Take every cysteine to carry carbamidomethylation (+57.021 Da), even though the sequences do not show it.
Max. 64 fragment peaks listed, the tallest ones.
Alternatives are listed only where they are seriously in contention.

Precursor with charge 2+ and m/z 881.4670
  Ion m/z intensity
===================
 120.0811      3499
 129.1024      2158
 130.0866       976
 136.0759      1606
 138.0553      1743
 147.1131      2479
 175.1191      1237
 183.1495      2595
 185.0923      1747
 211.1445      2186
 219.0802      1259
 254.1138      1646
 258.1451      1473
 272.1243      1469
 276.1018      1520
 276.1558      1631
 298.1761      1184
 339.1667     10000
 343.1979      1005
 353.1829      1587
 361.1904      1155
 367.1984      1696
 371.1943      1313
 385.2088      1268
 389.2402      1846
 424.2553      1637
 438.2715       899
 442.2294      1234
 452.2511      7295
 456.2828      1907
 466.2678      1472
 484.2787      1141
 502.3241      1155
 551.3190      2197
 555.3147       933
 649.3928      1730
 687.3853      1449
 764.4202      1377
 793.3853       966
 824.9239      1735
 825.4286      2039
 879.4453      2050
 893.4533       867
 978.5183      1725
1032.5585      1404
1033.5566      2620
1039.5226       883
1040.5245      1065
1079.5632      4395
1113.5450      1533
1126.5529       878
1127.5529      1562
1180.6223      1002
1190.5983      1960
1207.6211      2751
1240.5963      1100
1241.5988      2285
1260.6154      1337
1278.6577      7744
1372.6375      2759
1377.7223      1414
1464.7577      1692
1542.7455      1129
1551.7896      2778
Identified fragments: 147.1131 -> y1 +K | 276.1558 -> y2 +E | 389.2402 -> y3 +L | 502.3241 -> y4 +L | 649.3928 -> y5 +F | 764.4202 -> y6 +D | 879.4453 -> y7 +D | 978.5183 -> y8 +V | 1079.5632 -> y9 +T | 1207.6211 -> y10 +Q | 1278.6577 -> y11 +A | 1377.7223 -> y12 +V | 1464.7577 -> y13 +S | 1551.7896 -> y14 +S | 824.9239 -> y15++ +P | 211.1445 -> b2 +LP | 298.1761 -> b3 +S | 385.2088 -> b4 +S | 484.2787 -> b5 +V | 555.3147 -> b6 +A | 1113.5450 -> b11 | 1260.6154 -> b12 +F | 129.1024 -> y1-H2O | 130.0866 -> y1-NH3 | 258.1451 -> y2-H2O | 1190.5983 -> y10-NH3 | 367.1984 -> b4-H2O | 466.2678 -> b5-H2O | 183.1495 -> a2 | 456.2828 -> a5 | 185.0923 -> internal PS | 254.1138 -> internal PSS-H2O | 272.1243 -> internal PSS | 371.1943 -> internal PSSV | 442.2294 -> internal PSSVA | 120.0811 -> imm(F) | 825.4286 -> y15++ 13C
Best candidate: LPSSVAQTVDDFLLEK
Conf.: very high
Lower-ranked matches: none in contention
Mods: none
Chemical formula: C79H128N18O27
Calculated mass: 1760.9196 Da
Share of listed intensity explained: 58%
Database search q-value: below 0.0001
Neutral mass: 1760.919 Da

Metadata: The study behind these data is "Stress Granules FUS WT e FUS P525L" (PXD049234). Sample from Homo sapiens. Sample conditions: material: stress granule immunoprecipitate; genotype: FUS P525L; treatment: anti-GFP pull-down (GFP-G3BP1); stress: sodium arsenite 0.5 mM. The sample was digested using trypsin. Spectra were acquired by HCD fragmentation; the instrument was Orbitrap Exploris 480.